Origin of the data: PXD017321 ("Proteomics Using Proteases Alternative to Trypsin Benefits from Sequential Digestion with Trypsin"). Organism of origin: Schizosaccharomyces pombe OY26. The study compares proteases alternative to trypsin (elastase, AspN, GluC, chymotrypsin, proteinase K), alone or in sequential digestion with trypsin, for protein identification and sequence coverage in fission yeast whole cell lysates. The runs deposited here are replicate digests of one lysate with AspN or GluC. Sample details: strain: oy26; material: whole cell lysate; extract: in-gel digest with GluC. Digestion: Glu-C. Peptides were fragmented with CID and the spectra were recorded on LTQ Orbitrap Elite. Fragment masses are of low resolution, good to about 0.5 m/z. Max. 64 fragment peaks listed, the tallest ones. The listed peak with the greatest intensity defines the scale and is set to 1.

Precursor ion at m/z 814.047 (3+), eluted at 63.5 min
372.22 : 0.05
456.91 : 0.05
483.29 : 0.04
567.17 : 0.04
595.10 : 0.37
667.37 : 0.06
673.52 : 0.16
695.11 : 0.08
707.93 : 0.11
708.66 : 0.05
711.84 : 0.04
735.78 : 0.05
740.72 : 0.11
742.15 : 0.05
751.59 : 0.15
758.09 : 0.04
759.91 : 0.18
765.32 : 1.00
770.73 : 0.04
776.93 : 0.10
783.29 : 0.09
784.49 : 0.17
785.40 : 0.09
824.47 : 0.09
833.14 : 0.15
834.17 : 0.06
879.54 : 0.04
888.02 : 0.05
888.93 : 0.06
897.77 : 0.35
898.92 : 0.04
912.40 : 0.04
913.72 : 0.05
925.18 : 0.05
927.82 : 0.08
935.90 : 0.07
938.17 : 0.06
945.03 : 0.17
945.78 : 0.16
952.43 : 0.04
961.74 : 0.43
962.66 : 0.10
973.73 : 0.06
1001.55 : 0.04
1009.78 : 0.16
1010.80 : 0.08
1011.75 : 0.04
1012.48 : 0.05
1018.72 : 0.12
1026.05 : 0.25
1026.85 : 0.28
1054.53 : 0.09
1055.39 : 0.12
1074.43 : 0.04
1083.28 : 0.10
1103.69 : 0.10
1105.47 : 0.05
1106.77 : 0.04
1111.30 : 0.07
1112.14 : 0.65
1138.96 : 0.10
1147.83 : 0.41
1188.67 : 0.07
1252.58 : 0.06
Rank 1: IYKPISGRASDPESYEQEGNAE, 0.99
PTMs: none; Elemental formula: C104H158N28O40; Calculated mass: 2439.1190 Da; Explained intensity: 34%; Organism: Schizosaccharomyces pombe; Order not shown by the fragments: I1-K3, P4-I5, S6-G7, R8-D11, P12-S14, Y15-E16, E18-A21
Fragment matches:
b21+++	765.32
b17++	961.74
b11++	595.10
b16++	897.77
b7	759.91
y9-NH3 or y19-H2O++	1009.78
b14++	751.59
y19++	1018.72
y17++	913.72